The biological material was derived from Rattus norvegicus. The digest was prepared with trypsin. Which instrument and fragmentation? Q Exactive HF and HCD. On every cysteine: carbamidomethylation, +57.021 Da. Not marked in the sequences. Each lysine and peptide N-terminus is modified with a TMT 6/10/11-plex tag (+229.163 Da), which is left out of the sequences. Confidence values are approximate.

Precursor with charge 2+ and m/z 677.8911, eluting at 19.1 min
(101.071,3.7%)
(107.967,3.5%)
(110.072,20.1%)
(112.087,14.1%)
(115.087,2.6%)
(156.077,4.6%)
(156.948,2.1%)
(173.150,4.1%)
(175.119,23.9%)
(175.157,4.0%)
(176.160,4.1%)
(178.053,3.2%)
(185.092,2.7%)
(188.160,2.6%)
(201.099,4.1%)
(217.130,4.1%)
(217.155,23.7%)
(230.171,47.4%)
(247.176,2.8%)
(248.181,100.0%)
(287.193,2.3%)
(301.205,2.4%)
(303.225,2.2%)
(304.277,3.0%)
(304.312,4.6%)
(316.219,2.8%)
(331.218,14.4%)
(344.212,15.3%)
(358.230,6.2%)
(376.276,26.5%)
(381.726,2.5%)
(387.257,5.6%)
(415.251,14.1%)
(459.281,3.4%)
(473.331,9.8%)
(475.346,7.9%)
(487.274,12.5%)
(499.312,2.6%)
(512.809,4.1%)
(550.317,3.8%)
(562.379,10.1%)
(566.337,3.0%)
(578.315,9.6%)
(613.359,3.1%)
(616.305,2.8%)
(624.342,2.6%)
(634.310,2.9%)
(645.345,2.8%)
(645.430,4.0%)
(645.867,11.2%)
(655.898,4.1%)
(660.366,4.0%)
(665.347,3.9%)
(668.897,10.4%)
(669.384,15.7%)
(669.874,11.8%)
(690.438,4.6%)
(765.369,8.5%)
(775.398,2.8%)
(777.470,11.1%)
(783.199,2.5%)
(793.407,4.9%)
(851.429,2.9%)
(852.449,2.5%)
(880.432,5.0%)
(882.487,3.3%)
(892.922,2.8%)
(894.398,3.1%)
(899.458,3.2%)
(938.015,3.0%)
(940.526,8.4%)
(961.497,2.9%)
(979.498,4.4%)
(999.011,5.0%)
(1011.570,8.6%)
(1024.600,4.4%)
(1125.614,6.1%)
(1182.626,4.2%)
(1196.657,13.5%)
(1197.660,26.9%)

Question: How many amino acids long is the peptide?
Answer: It has 8 residues.

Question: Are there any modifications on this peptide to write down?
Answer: No, there is none to report.

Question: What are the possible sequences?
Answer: NAYSQSVK
Probability: 99%

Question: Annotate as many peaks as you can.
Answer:
376.276 → y1
475.346 → y2
562.379 → y3
690.438 → y4
777.470 → y5
940.526 → y6
1011.570 → y7
344.212 → b1
415.251 → b2
578.315 → b3
665.347 → b4
793.407 → b5
880.432 → b6
979.498 → b7
775.398 → b5-H2O
961.497 → b7-H2O
316.219 → a1
387.257 → a2
550.317 → a3
852.449 → a6
668.897 → precursor-H2O(2+)
669.384 → precursor-NH3(2+)
101.071 → imm. Q
230.171 → tag ion